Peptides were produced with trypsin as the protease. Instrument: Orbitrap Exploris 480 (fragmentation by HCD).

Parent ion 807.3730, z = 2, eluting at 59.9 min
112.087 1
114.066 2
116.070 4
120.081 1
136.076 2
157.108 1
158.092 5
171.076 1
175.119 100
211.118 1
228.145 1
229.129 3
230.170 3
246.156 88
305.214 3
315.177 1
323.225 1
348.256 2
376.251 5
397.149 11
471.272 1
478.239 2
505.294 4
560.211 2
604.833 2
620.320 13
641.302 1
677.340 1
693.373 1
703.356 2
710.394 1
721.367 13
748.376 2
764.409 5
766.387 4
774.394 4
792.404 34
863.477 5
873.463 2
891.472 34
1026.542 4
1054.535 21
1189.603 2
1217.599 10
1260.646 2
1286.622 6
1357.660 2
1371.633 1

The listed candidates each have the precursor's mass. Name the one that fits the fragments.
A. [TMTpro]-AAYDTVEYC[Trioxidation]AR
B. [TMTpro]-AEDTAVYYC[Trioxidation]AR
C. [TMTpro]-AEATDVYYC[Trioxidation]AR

[TMTpro]-AEDTAVYYC[Trioxidation]AR, listed as B. Matched b and y ions per candidate: 7 for A, 12 for B and 10 for C.

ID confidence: 90%
Fragment matches: imm. R-NH3 = 112.087, imm. Y = 136.076, y1-H2O = 157.108, y1-NH3 = 158.092, y1 = 175.119, y2-H2O = 228.145, y2-NH3 = 229.129, y2 = 246.156, whole tag = 305.214, a1 = 348.256, b1 = 376.251, y3 = 397.149, b2 = 505.294, y4 = 560.211, b3 = 620.320, a4 = 693.373, b4-H2O = 703.356, b4 = 721.367, a5 = 764.409, b5-H2O = 774.394, b5 = 792.404, a6 = 863.477, b6-H2O = 873.463, b6 = 891.472, a7 = 1026.542, b7 = 1054.535, a8 = 1189.603, b8 = 1217.599